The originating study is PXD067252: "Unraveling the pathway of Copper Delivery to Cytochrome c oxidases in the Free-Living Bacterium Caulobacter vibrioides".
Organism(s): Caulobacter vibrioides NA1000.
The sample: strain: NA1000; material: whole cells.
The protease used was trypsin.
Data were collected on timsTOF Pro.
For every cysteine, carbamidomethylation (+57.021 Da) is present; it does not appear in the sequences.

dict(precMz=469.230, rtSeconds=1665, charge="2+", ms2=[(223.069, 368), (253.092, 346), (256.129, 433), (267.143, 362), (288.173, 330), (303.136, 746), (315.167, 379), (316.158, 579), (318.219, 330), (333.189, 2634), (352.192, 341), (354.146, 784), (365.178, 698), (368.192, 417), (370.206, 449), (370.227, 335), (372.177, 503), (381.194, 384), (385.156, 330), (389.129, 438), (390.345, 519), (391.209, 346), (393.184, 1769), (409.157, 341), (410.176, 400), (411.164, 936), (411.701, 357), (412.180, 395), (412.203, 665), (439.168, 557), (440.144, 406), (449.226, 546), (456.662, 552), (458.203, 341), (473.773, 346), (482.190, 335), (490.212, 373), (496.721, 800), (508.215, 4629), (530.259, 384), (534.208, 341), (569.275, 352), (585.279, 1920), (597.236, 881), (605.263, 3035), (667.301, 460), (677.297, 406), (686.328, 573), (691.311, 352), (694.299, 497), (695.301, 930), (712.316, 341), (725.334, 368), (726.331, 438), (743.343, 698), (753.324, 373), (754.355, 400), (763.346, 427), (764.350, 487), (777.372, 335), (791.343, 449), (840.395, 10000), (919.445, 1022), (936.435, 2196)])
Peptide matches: {"PPGTHDWK": "99%"}
Modifications: none | Elemental formula: C43H60N12O12 | Matched intensity: 56% | Backbone bonds with an ion: 6 of 7 | Protein: Ubiquinone biosynthesis O-methyltransferase (ubiG, B8H209) | Species: Caulobacter vibrioides | Cleavage: one end was not made by the enzyme
Annotated peaks:
ion	m/z
y2	333.189
y4	585.279
y5	686.328
y6	743.343
y6²⁺	372.177
y7	840.395
b6	605.263
b6²⁺	303.136
b7	791.343
y2-NH3	316.158
y6-H2O	725.334
y7-H2O²⁺	411.701
a7	763.346
int(HD)	253.092
int(PGT)	256.129
int(PGTH)	393.184
int(HDW)	439.168
int(PGTHD)	508.215